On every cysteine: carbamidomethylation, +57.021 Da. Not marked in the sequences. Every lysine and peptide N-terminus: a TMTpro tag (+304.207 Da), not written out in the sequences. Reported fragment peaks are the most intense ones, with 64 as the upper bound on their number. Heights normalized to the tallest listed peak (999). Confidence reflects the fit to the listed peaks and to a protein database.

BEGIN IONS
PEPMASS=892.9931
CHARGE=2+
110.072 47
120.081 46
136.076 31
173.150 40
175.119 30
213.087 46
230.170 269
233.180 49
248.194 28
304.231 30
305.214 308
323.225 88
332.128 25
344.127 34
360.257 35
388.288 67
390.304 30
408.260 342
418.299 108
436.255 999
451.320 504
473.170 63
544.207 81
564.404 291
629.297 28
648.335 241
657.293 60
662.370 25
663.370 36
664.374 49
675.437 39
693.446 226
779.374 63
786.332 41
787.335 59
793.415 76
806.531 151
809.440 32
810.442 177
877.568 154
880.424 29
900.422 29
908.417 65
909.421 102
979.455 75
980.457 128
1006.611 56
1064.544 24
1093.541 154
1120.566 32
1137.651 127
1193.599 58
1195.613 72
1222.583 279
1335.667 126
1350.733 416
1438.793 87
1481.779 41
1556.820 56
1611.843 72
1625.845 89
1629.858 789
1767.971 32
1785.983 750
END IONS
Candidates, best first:
1) MPDMEALEIK, probability 99%
Elemental formula: C66[13C]14H135N13[15N]4O23S2 | Mass error: +0.4 ppm | Share of listed intensity explained: 45% | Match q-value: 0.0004 | Organism: Python bivittatus | Observed mass: 1783.972 Da | Residues the ladder does not order: P2-D3
Explained peaks:
  305.21 whole tag
  332.13 int(MEA)
  344.13 int(PDM)
  408.26 a(1)
  436.26 b(1)
  451.32 y(1)
  473.17 int(PDME)
  544.21 int(PDMEA)
  564.40 y(2)
  648.34 b(3)
  657.29 int(PDMEAL)
  675.44 y(3)-18
  693.45 y(3)
  779.37 b(4)
  806.53 y(4)
  877.57 y(5)
  880.42 a(5)
  908.42 b(5)
  979.46 b(6)
  1006.61 y(6)
  1137.65 y(7)

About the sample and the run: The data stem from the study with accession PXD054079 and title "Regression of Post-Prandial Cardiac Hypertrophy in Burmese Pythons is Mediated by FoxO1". Species of origin: Python bivittatus. Conditions of this sample: material: heart ventricle tissue; mixed: pooled feeding timepoints (TMT multiplex). Proteolysis: trypsin. What were the spectra measured on? Q Exactive HF-X. Multiply charged fragments may be listed at their singly charged m/z, since the data were charge-deconvoluted.